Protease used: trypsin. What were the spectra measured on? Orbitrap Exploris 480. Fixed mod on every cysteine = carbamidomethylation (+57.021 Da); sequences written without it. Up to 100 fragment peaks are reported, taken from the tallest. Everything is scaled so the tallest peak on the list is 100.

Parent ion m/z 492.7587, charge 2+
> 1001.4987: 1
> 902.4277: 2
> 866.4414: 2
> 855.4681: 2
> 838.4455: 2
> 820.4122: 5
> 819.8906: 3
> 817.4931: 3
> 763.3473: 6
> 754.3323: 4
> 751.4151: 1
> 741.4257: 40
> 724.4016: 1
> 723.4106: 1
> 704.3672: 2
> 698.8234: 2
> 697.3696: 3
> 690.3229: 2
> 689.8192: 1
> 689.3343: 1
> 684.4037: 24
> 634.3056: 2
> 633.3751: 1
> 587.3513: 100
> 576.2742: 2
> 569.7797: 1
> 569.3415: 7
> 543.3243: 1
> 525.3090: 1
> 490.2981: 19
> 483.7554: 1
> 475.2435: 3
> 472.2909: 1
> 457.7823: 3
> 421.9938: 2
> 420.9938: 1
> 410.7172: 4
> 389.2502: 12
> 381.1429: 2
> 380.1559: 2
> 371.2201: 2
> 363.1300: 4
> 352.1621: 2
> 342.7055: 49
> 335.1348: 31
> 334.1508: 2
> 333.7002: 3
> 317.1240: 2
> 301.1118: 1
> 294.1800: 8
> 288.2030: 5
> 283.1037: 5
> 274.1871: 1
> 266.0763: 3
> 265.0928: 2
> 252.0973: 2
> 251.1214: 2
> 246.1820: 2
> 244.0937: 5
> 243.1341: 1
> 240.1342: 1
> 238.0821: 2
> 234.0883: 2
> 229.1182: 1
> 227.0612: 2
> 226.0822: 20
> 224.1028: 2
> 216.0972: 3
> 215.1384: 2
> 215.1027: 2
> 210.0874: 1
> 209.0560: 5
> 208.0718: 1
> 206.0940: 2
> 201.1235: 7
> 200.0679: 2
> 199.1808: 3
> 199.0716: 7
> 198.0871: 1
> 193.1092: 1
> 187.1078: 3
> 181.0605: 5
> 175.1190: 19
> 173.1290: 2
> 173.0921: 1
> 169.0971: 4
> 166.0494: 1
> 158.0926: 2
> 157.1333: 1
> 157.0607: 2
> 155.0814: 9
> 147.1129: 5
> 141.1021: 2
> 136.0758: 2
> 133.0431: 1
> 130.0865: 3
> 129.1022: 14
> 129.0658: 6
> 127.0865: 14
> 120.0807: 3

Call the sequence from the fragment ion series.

At charge 2+, a precursor m/z of 492.7587 gives a neutral mass of 983.503 Da.

y series, read from the C-terminus, beginning at water plus a proton (19.018):
y1 175.1190: +156.1012 = R
y2 288.2030: +113.0840 = L/I
y3 389.2502: +101.0472 = T
y4 490.2981: +101.0479 = T
y5 587.3513: +97.0532 = P
y6 684.4037: +97.0524 = P
y7 741.4257: +57.0220 = G
y8 855.4681: +114.0424 = N
The gap from the last y ion to the whole peptide (MH+) is 129.04, which corresponds to E

The b ions, taken from the N-terminus, build up from a proton (1.007):
b2 244.0937: +243.0864 = a gap that fits D + Q, or E + N, or G + W (order open)
b3 301.1118: +57.0181 = G

Assigned peptide ENGPPTTLR, theoretical mass 983.504 Da. These steps cannot tell L from I.

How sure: secure
What each peak is:
y(1): 175.1190
y(2): 288.2030
y(3): 389.2502
y(4): 490.2981
y(5): 587.3513
y(5)²⁺: 294.1800
y(6): 684.4037
y(6)²⁺: 342.7055
y(7): 741.4257
y(7)²⁺: 371.2201
y(8): 855.4681
b(2): 244.0937
b(3): 301.1118
y(1)-NH3: 158.0926
y(4)-H2O: 472.2909
y(5)-H2O: 569.3415
y(6)-H2O²⁺: 333.7002
y(7)-H2O: 723.4106
y(7)-NH3: 724.4016
y(8)-NH3: 838.4455
b(2)-H2O: 226.0822
b(3)-H2O: 283.1037
b(4)-H2O: 380.1559
b(4)-NH3: 381.1429
a(2): 216.0972
precursor-H2O²⁺: 483.7554
int. GP-CO: 127.0865
int. GP: 155.0814
int. TL: 215.1384